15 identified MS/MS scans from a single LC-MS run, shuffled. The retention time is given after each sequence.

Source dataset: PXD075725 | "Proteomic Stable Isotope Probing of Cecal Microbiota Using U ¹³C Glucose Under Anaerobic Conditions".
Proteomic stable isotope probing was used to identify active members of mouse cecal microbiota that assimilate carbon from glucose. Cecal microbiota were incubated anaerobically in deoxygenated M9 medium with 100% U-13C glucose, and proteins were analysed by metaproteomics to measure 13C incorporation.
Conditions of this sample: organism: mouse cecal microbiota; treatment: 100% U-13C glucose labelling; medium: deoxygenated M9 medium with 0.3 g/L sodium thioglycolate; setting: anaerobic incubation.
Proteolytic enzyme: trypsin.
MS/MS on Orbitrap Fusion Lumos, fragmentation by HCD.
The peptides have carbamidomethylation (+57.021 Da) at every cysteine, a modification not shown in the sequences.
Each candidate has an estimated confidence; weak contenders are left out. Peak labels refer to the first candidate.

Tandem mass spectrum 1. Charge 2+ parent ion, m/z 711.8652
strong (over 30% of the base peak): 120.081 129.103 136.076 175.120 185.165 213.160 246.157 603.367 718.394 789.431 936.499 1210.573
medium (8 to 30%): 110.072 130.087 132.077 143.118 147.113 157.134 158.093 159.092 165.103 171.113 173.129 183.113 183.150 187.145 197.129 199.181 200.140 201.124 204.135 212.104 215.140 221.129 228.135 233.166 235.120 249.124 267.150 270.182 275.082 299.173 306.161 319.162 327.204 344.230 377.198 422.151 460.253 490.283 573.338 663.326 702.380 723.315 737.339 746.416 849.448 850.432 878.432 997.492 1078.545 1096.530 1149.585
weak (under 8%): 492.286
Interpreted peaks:
- 120.08: F immonium
- 158.09: y1-NH3
- 175.12: y1
- 185.17: a2
- 213.16: b2
- 275.08: internal NC
- 306.16: y2
- 327.20: b3
- 377.20: y3
- 422.15: internal NCF
- 490.28: y4
- 603.37: y5
- 718.39: y6
- 789.43: y7
- 936.50: y8
- 1096.53: y9
- 1210.57: y10
Top hit: VINCFADIIAMR
ID confidence: firm, 99%
Likely co-fragmented peptide: INAVPHMEVEYFEIVDAR, 3+, precursor 711.35. Ions: b2 228.14, y2 246.16, b3 299.17, y4 460.25, y5 573.34, y6 702.38, y7 849.45
RT (min): 69.5

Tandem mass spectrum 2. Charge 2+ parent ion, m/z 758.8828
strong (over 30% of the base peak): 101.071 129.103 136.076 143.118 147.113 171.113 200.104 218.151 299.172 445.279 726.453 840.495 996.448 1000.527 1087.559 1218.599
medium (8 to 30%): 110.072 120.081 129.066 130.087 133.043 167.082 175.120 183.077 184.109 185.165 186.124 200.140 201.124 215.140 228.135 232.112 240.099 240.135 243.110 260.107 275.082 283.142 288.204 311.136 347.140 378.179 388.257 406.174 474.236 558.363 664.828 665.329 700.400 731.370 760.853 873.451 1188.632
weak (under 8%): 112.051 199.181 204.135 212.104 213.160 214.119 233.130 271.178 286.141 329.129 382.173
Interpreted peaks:
- 101.07: Q immonium
- 129.10: y1-H2O
- 130.09: y1-NH3
- 133.04: C(cam) immonium
- 143.12: a2
- 147.11: y1
- 171.11: b2
- 184.11: internal NP-CO
- 200.10: internal AQ
- 200.14: y2-H2O
- 201.12: y2-NH3
- 212.10: internal NP
- 218.15: y2
- 228.14: internal IGG
- 232.11: internal QM-CO
- 260.11: internal QM
- 271.18: a3
- 275.08: internal CN
- 283.14: internal NPA
- 299.17: b3
- 329.13: internal QMS-H2O
- 347.14: internal QMS
- 388.26: y4
- 445.28: y5
- 558.36: y6
- 664.83: y13-H2O++
- 665.33: y13-H2O++ M+1
- 726.45: y8
- 840.50: y9
- 1000.53: y10
- 1087.56: y11
- 1218.60: y12
Top hit: VAQMSCNPAIGGIAK
ID confidence: firm, 99%
RT (min): 28.1

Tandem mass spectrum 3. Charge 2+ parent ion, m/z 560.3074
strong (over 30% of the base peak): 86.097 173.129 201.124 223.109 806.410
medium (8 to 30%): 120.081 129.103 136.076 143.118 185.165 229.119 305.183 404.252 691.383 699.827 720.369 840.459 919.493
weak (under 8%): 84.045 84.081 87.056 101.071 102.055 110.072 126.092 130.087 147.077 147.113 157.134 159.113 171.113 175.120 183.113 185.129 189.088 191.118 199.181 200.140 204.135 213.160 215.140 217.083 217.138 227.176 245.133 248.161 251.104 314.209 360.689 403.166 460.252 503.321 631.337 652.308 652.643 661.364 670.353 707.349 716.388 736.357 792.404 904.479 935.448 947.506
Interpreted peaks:
- 84.08: K-NH3 immonium
- 86.10: L/I immonium
- 129.10: y1-H2O
- 130.09: y1-NH3
- 147.11: y1
- 173.13: a2
- 183.11: b2-H2O
- 199.18: internal LI-CO
- 201.12: b2
- 204.14: y2
- 227.18: internal LI
- 229.12: internal ID
- 305.18: y3
- 314.21: b3
- 403.17: internal DGMV
- 404.25: y4
- 460.25: y9++
- 503.32: y5
- 691.38: y7
- 806.41: y8
- 919.49: y9
Top hit: SLIDGMVVTGK
ID confidence: firm, 99%
RT (min): 42.3

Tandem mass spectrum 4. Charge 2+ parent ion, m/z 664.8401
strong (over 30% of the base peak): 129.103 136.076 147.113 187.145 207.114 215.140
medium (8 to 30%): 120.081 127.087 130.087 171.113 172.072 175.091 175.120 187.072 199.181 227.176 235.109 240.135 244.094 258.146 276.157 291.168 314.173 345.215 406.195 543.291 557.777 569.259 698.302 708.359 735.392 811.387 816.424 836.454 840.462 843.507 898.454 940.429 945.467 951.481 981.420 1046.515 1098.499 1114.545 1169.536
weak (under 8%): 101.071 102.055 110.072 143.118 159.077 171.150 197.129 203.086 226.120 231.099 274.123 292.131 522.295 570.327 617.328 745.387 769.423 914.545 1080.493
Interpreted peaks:
- 102.06: E immonium
- 120.08: F immonium
- 129.10: y1-H2O
- 130.09: y1-NH3
- 136.08: Y immonium
- 147.11: y1
- 159.08: internal GE-CO
- 187.07: internal GE
- 187.15: a2
- 197.13: b2-H2O
- 215.14: b2
- 258.15: y2-H2O
- 276.16: y2
- 522.30: y4
- 557.78: y9++
- 708.36: y6
- 836.45: y7
- 951.48: y8
- 1114.55: y9
Top hit: TLYDKGEFVEK
ID confidence: firm, 99%
RT (min): 20.1

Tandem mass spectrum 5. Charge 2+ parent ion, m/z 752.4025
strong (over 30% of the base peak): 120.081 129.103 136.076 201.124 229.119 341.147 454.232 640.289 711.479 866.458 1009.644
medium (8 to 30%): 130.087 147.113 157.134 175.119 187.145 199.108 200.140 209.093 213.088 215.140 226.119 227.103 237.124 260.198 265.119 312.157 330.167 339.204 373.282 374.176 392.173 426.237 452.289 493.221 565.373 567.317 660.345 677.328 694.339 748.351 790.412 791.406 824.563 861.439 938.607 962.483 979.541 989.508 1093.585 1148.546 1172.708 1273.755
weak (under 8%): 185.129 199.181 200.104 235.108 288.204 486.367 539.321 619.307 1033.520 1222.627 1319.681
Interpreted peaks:
- 120.08: F immonium
- 157.13: a2
- 175.12: y1
- 185.13: b2
- 341.15: internal PEN
- 392.17: y3
- 454.23: internal PENI
- 493.22: y4
- 567.32: internal PENII
- 640.29: y5
- 660.35: y11++
- 866.46: y7
- 979.54: y8
- 1093.59: y9
- 1222.63: y10
- 1319.68: y11
Top hit: LAPENIILFTGCR
ID confidence: firm, 99%
RT (min): 64.2

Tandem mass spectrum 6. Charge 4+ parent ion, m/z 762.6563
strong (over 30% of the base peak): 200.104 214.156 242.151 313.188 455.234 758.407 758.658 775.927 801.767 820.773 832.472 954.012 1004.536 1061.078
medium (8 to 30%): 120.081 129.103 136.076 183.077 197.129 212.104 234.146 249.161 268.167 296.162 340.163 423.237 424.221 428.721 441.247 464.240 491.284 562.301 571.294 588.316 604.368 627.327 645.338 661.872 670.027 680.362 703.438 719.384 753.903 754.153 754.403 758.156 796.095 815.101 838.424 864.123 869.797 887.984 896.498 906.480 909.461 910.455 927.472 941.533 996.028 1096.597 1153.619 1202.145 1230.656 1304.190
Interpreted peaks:
- 120.08: F immonium
- 129.10: y1-H2O
- 136.08: Y immonium
- 200.10: internal AQ
- 212.10: internal PN
- 214.16: a2
- 234.15: y2
- 242.15: b2
- 296.16: b3-NH3
- 313.19: b3
- 340.16: internal GPNA
- 423.24: b4-H2O
- 424.22: b4-NH3
- 441.25: b4
- 491.28: y4
- 571.29: b5-NH3
- 588.32: b5
- 604.37: y5
- 627.33: b6-H2O
- 645.34: b6
- 661.87: y11++
- 670.03: y17+++
- 703.44: y6
- 719.38: y12++
- 758.16: precursor-H2O++++
- 758.41: precursor-NH3++++
- 758.66: precursor-NH3++++ M+1
- 775.93: y13++
- 801.77: y21+++
- 820.77: y22+++
- 838.42: b8-H2O
- 869.80: y23+++
- 887.98: y15-NH3++
- 896.50: y15++
- 909.46: b9-H2O
- 927.47: b9
- 954.01: y16++
- 996.03: y17-NH3++
- 1004.54: y17++
- 1061.08: y18++
- 1096.60: y19++
- 1153.62: y20++
- 1202.15: y21++
- 1230.66: y22++
- 1304.19: y23++
Top hit: QLAQFGPNALTDQIIDKYAQEVLKESK
ID confidence: firm, 99%
RT (min): 76.2

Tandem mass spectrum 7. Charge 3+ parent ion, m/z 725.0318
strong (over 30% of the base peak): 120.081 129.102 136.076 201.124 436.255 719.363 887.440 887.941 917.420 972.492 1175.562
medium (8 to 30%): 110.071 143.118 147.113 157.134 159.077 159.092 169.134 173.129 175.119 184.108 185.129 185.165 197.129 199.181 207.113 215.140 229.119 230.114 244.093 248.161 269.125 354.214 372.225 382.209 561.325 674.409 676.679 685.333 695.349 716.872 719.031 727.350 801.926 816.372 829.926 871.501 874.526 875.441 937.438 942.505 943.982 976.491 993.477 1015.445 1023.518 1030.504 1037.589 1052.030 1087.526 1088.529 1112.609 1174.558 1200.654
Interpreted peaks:
- 110.07: H immonium
- 120.08: F immonium
- 129.10: y1-H2O
- 136.08: Y immonium
- 147.11: y1
- 215.14: y4-NH3++
- 230.11: b3
- 248.16: y2
- 269.13: b4-H2O
- 382.21: b5-H2O
- 561.33: y5
- 674.41: y6
- 719.03: precursor-H2O+++
- 719.36: precursor-NH3+++
- 829.93: y14++
- 874.53: y8
- 887.44: y15++
- 887.94: y15++ M+1
- 943.98: y16++
- 972.49: y17++
- 1037.59: y9
- 1200.65: y10
Top hit: AGTGIDSFSHYYTVIDVVTK
ID confidence: firm, 99%
RT (min): 71.4

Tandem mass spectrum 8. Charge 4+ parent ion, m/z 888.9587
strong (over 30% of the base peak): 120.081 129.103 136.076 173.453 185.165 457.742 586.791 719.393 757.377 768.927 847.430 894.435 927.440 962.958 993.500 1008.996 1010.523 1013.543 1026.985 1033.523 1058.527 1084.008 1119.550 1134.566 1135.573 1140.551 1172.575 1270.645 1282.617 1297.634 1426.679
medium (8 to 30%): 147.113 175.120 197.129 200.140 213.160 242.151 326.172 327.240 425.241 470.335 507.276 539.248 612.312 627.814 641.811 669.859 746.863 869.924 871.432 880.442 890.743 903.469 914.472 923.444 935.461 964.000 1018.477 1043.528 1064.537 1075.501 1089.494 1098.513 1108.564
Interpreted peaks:
- 120.08: F immonium
- 136.08: Y immonium
- 175.12: y1
- 185.17: a2
- 197.13: internal VP
- 213.16: b2
- 326.17: internal PVE
- 425.24: internal VPVE
- 457.74: b8++
- 507.28: b9++
- 586.79: y10++
- 612.31: y5
- 669.86: b12++
- 719.39: b13++
- 757.38: y13++
- 768.93: b14++
- 847.43: y22+++
- 871.43: y15++
- 903.47: y7
- 914.47: b8
- 935.46: y16++
- 964.00: b17++
- 1009.00: y17++
- 1013.54: b9
- 1058.53: y18++
- 1172.58: y10
- 1270.65: y22++
Top hit: VISKYEGHVPVEVVFQDINNLPGDYKPNPER
ID confidence: firm, 99%
RT (min): 67.4

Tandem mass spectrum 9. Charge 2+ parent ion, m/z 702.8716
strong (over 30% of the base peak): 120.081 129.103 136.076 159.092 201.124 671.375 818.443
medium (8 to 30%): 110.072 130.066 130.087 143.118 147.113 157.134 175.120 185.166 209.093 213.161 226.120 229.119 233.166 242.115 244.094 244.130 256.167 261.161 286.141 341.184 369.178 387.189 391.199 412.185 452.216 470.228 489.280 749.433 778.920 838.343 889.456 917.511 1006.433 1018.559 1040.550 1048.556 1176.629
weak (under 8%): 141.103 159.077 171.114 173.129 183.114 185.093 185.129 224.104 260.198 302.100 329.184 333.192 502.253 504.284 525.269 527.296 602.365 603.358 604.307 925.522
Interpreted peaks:
- 120.08: F immonium
- 129.10: y1-H2O
- 130.09: y1-NH3
- 147.11: y1
- 201.12: a2
- 229.12: b2
- 260.20: y2
- 286.14: b3
- 369.18: b4-H2O
- 387.19: b4
- 412.19: internal PNAE
- 470.23: b5-H2O
- 525.27: internal PNAEL
- 671.38: y6
- 818.44: y7
- 917.51: y8
- 1018.56: y9
- 1176.63: y11
Top hit: DIGTTVFPNAELK
ID confidence: firm, 99%
RT (min): 52.1

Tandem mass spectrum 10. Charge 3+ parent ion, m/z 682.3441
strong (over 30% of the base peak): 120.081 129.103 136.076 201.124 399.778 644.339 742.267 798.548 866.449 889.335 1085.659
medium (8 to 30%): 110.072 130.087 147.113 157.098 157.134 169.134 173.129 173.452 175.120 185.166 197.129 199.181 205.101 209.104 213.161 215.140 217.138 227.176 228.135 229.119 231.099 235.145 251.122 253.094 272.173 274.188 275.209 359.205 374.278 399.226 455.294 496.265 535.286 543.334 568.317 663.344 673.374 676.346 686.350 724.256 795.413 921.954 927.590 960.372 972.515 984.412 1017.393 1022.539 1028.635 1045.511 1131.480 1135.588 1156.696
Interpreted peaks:
- 110.07: H immonium
- 120.08: F immonium
- 129.10: y1-H2O
- 130.09: y1-NH3
- 147.11: y1
- 185.17: internal IV-CO
- 197.13: internal LT-H2O
- 213.16: internal IV
- 215.14: internal LT
- 231.10: internal TE
- 253.09: b2
- 275.21: y2
- 374.28: y3
- 399.78: y7++
- 455.29: y8-H2O++
- 543.33: y10++
- 676.35: precursor-H2O+++
- 724.26: b7-H2O
- 742.27: b7
- 798.55: y7
- 889.34: b8
- 927.59: y8
- 960.37: b9
- 1017.39: b10
- 1028.64: y9
- 1085.66: y10
- 1156.70: y11
Top hit: DHDGTSEFAGTEPLTIVKK
ID confidence: firm, 99%
RT (min): 36.7

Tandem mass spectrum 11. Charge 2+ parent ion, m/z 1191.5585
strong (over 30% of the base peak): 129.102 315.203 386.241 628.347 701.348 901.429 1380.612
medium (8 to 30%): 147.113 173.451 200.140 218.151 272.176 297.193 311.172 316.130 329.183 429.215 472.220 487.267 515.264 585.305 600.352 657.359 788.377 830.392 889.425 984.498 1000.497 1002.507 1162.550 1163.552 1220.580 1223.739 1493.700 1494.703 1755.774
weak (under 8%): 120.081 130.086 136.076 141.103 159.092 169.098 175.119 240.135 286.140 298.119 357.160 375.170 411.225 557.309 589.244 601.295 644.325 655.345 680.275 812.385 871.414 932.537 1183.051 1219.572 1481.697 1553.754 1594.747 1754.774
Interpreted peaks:
- 129.10: y1-H2O
- 130.09: y1-NH3
- 136.08: Y immonium
- 141.10: internal AP-CO
- 147.11: y1
- 159.09: W immonium
- 169.10: internal AP
- 200.14: b2
- 218.15: y2
- 240.14: internal APA
- 297.19: y3-H2O
- 298.12: internal EW-H2O
- 311.17: b3-H2O
- 315.20: y3
- 316.13: internal EW
- 329.18: b3
- 357.16: internal ICT-H2O
- 375.17: internal ICT
- 386.24: y4
- 429.22: internal EWI
- 487.27: a4
- 515.26: b4
- 557.31: internal KEWI
- 589.24: internal EWIC
- 600.35: a5
- 628.35: b5
- 644.33: y6
- 701.35: y7
- 788.38: b6
- 812.39: y8-H2O
- 830.39: y8
- 871.41: b7-H2O
- 889.43: b7
- 901.43: y9
- 984.50: b8-H2O
- 1000.50: y10
- 1002.51: b8
- 1162.55: b9
- 1163.55: y11
- 1183.05: precursor-NH3++
- 1219.57: b10
- 1220.58: y12
- 1380.61: y13
- 1481.70: b12
- 1493.70: y14
- 1494.70: y14 M+1
- 1594.75: y15
- 1754.77: y16
- 1755.77: y16 M+1
Top hit: AKEWICTICGYVAEGEEAPAK
ID confidence: firm, 99%
RT (min): 60.8

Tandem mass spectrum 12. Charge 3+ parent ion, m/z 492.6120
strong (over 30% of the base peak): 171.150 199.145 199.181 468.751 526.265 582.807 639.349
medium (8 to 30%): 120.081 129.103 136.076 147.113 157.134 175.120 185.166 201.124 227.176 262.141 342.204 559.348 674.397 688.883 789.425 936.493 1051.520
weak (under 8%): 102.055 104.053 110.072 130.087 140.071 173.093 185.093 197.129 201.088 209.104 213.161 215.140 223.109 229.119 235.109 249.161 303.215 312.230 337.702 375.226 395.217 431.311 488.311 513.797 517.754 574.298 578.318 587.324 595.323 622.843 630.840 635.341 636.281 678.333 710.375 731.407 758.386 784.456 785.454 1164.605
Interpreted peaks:
- 102.06: E immonium
- 120.08: F immonium
- 171.15: a2
- 175.12: y1
- 185.17: internal VI-CO
- 199.15: b2
- 199.18: internal IL-CO
- 201.12: internal LD-CO
- 213.16: internal VI
- 227.18: internal IL
- 229.12: internal LD
- 303.22: y2
- 312.23: b3
- 337.70: y5++
- 342.20: internal ILD
- 395.22: y6++
- 431.31: y3
- 468.75: y7++
- 517.75: y8-NH3++
- 526.27: y8++
- 574.30: y9-NH3++
- 582.81: y9++
- 630.84: y10-NH3++
- 639.35: y10++
- 674.40: y5
- 688.88: y11++
- 789.43: y6
- 936.49: y7
- 1051.52: y8
- 1164.61: y9
Top hit: VVILDFDNEKKR
ID confidence: firm, 99%
RT (min): 24.7

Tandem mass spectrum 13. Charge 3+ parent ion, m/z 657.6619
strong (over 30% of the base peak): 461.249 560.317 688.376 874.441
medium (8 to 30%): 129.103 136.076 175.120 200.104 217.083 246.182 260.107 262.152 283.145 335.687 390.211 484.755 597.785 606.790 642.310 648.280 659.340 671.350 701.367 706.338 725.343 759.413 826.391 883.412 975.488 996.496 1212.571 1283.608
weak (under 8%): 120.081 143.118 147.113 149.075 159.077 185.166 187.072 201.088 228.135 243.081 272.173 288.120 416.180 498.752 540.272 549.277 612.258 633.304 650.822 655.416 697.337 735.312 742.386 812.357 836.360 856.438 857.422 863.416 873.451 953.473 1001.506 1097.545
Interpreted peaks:
- 159.08: internal TG
- 175.12: y1
- 187.07: internal DA
- 200.10: internal AQ
- 217.08: internal TD
- 228.14: internal QV
- 243.08: b2-NH3
- 260.11: b2
- 262.15: y2
- 288.12: internal TDA
- 335.69: y6-H2O++
- 390.21: y3
- 416.18: internal TDAQ
- 461.25: y4
- 498.75: b9++
- 540.27: b10-H2O++
- 549.28: b10++
- 560.32: y5
- 597.79: b11-H2O++
- 606.79: b11++
- 612.26: b5
- 633.30: b12-H2O++
- 642.31: b12++
- 671.35: y6-NH3
- 688.38: y6
- 697.34: b13-H2O++
- 706.34: b13++
- 725.34: b6
- 742.39: y7-NH3
- 759.41: y7
- 826.39: b7
- 856.44: y16++
- 857.42: y8-NH3
- 874.44: y8
- 883.41: b8
- 975.49: y9
- 996.50: b9
- 1097.55: b10
- 1212.57: b11
- 1283.61: b12
Top hit: MQTNHLTGLTDAQVAQSR
ID confidence: firm, 99%
RT (min): 25.7

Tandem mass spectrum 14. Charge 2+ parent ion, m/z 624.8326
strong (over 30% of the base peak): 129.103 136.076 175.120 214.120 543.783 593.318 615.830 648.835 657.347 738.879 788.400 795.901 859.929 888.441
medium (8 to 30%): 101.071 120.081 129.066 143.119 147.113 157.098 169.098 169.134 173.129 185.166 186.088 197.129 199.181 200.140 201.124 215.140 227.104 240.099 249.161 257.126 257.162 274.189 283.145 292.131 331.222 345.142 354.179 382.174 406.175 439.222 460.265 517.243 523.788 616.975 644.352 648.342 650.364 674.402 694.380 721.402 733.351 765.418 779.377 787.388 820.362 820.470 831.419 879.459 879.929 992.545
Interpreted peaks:
- 101.07: a1
- 129.10: y1-H2O
- 136.08: Y immonium
- 147.11: y1
- 240.10: b2-NH3
- 257.13: b2
- 439.22: y3
- 615.83: precursor-H2O++
- 694.38: y6
- 765.42: y7
- 879.46: y8
- 992.55: y9
Top hit: QQINAAALYEK
ID confidence: firm, 99%
RT (min): 27.2

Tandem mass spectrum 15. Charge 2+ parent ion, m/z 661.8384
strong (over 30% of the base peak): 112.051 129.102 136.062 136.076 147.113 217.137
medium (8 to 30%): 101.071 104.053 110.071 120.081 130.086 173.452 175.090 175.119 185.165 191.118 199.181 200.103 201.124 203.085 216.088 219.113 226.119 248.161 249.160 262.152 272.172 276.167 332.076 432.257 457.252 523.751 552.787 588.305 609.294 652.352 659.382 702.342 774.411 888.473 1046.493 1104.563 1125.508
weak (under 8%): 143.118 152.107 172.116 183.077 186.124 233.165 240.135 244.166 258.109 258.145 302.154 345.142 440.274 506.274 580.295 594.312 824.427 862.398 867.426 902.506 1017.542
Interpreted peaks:
- 120.08: F immonium
- 175.12: y1
- 191.12: a2
- 219.11: b2
- 240.14: internal AVS-H2O
- 258.15: internal AVS
- 262.15: y2
- 432.26: y4
- 552.79: y10++
- 588.31: y11++
- 659.38: y6
- 774.41: y7
- 902.51: y8
- 1017.54: y9
- 1104.56: y10
Top hit: FASDKDNLAVSR
ID confidence: firm, 99%
RT (min): 13.5